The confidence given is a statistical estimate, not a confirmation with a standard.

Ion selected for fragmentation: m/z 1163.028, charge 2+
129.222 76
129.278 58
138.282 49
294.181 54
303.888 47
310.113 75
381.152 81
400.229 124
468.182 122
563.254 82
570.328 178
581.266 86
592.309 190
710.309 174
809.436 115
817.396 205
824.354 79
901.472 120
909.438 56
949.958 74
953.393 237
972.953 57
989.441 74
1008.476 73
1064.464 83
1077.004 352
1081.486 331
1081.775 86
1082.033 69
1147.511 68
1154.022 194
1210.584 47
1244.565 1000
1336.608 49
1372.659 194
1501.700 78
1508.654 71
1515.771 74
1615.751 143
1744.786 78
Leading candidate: GDHASLENEKPGTGDVC[+57.0215]SAPAGR - high
Elemental formula: C93H149N31O37S
Theoretical neutral mass: 2324.0451 Da
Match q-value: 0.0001
Protein's organism: Homo sapiens
Fragment assignments:
310.113  b3
381.152  b4
400.229  y4
468.182  b5
563.254  b6-H2O
581.266  b6
710.309  b7
817.396  y8
824.354  b8
953.393  b9
972.953  y19²⁺
989.441  y10
1008.476  y20²⁺
1064.464  b10-NH3
1077.004  y21²⁺
1081.486  b10
1147.511  y12
1154.022  parent-H2O²⁺
1244.565  y13
1336.608  b13
1372.659  y14
1501.700  y15
1508.654  b15
1615.751  y16
1744.786  y17

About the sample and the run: This sample is of Homo sapiens origin. The sample: material: right atrium biopsy; clinical group: mitral valve regurgitation; fraction: 12. Protein cleavage by trypsin. Tandem mass spectra were obtained on Q Exactive by means of HCD fragmentation.